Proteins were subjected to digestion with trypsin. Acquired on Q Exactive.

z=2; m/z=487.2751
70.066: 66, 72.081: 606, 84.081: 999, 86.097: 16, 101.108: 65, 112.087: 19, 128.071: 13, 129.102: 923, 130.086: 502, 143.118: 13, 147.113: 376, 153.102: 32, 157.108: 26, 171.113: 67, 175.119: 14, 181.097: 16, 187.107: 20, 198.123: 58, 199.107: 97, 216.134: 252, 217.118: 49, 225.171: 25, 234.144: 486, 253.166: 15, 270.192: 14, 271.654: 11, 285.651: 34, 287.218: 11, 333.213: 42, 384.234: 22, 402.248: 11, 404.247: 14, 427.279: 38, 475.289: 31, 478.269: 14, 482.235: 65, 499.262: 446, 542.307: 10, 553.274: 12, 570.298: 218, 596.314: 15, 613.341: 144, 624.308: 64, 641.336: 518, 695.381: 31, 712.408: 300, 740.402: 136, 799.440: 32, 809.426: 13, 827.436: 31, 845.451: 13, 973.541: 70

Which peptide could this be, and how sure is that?
RLNDAAVSK
Estimated probability: 99%
Close rivals: none found

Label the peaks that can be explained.
  72.081 V immonium
  84.081 K-NH3 immonium
  86.097 L/I immonium
  101.108 K immonium
  112.087 R-NH3 immonium
  129.102 y1-H2O
  130.086 y1-NH3
  143.118 internal-AV-CO
  147.113 y1
  171.113 internal-AV
  187.107 internal-VS
  216.134 y2-H2O
  217.118 y2-NH3
  234.144 y2
  253.166 b2-NH3
  270.192 b2
  285.651 b5 2+
  333.213 y3
  384.234 b3
  404.247 y4
  475.289 y5
  478.269 parent-H2O 2+
  482.235 b4-NH3
  499.262 b4
  542.307 a5
  553.274 b5-NH3
  570.298 b5
  613.341 a6
  624.308 b6-NH3
  641.336 b6
  712.408 a7
  740.402 b7
  799.440 a8
  809.426 b8-H2O
  827.436 b8
  973.541 parent

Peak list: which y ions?
y1, y2, y3, y4 and y5.

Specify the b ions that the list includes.
b2, b3, b4, b5, b6, b7 and b8.